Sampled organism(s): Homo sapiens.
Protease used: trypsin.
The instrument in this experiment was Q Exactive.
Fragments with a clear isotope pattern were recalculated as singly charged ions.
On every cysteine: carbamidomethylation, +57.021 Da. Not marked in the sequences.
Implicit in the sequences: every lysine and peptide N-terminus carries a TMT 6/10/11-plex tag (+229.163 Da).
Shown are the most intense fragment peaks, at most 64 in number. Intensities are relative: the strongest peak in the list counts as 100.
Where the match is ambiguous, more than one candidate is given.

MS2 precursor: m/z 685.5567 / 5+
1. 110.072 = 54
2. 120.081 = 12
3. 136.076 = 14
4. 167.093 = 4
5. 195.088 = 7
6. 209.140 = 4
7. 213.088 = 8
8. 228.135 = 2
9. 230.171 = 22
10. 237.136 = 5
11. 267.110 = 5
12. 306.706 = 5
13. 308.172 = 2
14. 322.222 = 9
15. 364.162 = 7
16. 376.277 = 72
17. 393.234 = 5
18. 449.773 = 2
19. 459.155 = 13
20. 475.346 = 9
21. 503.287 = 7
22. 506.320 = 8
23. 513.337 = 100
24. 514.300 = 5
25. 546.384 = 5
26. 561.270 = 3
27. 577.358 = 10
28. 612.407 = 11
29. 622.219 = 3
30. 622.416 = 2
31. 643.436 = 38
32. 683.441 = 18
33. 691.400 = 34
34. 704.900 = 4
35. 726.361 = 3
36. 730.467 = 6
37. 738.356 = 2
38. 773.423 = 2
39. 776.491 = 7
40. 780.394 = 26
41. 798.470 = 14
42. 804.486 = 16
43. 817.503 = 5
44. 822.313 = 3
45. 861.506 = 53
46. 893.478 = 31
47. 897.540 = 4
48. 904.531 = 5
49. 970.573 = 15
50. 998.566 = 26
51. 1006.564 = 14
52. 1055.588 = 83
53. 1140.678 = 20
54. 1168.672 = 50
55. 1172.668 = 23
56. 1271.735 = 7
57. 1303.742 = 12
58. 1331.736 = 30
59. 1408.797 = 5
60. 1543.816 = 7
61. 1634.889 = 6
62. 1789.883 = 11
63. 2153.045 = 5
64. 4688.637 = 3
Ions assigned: {"Imm-H": 110.072, "Imm-F": 120.081, "Imm-Y": 136.076, "int(GH-CO)": 167.093, "int(GH)": 195.088, "int(HV-CO)": 209.140, "int(PD)": 213.088, "int(NL)": 228.135, "cleaved tag": 230.171, "int(HV)": 237.136, "int(EH)": 267.110, "y(3)²⁺": 306.706, "int(LGH)": 308.172, "int(PEH)": 364.162, "y(1)": 376.277, "b(1)": 393.234, "int(PDMD)": 459.155, "b(2)": 506.320, "y(2)": 513.337, "y(7)-NH3²⁺": 514.300, "b(3)": 577.358, "y(3)": 612.407, "y(4)": 683.441, "b(4)": 691.400, "y(11)²⁺": 704.900, "a(5)": 776.491, "y(5)": 798.470, "b(5)": 804.486, "b(6)": 861.506, "y(6)": 897.540, "a(7)": 970.573, "b(7)": 998.566, "b(8)": 1055.588, "a(9)": 1140.678, "b(9)": 1168.672, "y(9)": 1172.668, "y(10)": 1271.735, "a(10)": 1303.742, "b(10)": 1331.736, "y(11)": 1408.797, "b(12)": 1543.816, "y(13)": 1634.889, "b(14)": 1789.883, "b(17)": 2153.045}
Putative peptide: YIANLGHGLYPDMDPEHVGAFVDAVHK - 99%
Mods: only the fixed ones
Calculated monoisotopic mass: 3422.7487 Da
Error: -0.5 ppm
Share of listed intensity explained: 82%
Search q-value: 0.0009
Source protein: Uroporphyrinogen decarboxylase (UROD, P06132)
Neutral mass: 3422.747 Da
Order taken from the database: P11-D12, M13-D14, P15-E16, G19-F21